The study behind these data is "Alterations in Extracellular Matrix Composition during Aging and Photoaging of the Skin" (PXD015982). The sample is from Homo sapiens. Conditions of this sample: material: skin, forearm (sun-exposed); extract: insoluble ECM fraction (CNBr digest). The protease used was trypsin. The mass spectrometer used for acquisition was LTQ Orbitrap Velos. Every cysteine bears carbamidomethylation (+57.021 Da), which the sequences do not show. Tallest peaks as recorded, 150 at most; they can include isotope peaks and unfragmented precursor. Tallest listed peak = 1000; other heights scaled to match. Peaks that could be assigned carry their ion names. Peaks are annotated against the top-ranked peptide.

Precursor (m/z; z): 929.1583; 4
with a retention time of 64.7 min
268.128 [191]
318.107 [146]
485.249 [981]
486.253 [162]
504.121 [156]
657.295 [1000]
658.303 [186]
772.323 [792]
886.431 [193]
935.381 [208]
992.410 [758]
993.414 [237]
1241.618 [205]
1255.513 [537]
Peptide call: unidentified